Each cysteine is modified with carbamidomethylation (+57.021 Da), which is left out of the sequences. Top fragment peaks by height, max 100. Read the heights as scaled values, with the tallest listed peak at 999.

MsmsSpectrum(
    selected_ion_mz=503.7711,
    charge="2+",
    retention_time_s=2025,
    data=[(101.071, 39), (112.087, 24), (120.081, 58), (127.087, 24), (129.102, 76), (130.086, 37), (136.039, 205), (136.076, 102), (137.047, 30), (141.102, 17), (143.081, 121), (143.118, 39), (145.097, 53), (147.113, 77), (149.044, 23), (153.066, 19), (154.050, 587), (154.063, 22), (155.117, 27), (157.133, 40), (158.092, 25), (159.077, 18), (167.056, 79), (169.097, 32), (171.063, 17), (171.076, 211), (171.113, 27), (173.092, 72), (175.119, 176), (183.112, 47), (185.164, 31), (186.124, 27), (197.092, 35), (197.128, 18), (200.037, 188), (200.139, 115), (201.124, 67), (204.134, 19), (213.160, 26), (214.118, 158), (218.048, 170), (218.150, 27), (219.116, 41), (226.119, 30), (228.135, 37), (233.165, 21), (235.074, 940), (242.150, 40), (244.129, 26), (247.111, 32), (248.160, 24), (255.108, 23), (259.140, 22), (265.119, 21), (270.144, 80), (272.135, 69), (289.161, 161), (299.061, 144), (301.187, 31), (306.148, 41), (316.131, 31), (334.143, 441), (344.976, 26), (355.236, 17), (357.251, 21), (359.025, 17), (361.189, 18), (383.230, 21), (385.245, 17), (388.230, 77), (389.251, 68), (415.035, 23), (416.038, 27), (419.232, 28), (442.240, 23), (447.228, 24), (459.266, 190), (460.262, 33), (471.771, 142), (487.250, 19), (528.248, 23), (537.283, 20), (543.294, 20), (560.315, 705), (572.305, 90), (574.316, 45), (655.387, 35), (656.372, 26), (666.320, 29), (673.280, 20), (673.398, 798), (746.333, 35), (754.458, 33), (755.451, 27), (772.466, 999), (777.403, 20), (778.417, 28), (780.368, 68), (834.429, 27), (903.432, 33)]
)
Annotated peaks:
175.119,y1 +R
289.161,y2 +N
388.230,y3 +V
459.266,y4 +A
560.315,y5 +T
673.398,y6 +L
772.466,y7 +V
235.074,b2 +SM[+15.9949]
334.143,b3 +V
447.228,b4 +L
158.092,y1-NH3
272.135,y2-NH3
442.240,y4-NH3
655.387,y6-H2O
656.372,y6-NH3
754.458,y7-H2O
171.076,b2-CH4SO
270.144,b3-CH4SO
316.131,b3-H2O
383.230,b4-CH4SO
306.148,a3
419.232,a4
471.771,prec-CH4SO^2
143.118,internal AV-CO
145.097,internal TA-CO
171.113,internal AV
173.092,internal TA
185.164,internal VL-CO
186.124,internal VN-CO
213.160,internal VL
214.118,internal VN
219.116,internal M[+15.9949]V-CO
247.111,internal M[+15.9949]V
385.245,internal VLTA
112.087,Imm-R-NH3
Candidate sequences: {"SM[+15.9949]VLTAVNR": "secure"}
Modified residues: oxidation on M2 | Elemental formula: C41H75N13O14S | Explained intensity: 62% | Bonds covered: 7 of 8 | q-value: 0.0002 | Protein match: Arginine biosynthesis bifunctional protein ArgJ, chloroplastic (AXG93_1502s1210, A0A176WEK2) | Residues: 300-308 | Protein's organism: Marchantia polymorpha

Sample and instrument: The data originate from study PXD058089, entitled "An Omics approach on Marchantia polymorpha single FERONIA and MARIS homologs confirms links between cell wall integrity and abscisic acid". This one is from Marchantia polymorpha. Recorded for this sample: run type: fraction series; material: thallus with rhizoids; pooled conditions: Tak-1, Tak-2, Mpfer-1, Mpmri-1; extract: strong cation exchange fractionation; fraction: SCX fraction 5. The protease here was trypsin. Data were collected with HCD fragmentation on Q Exactive Plus.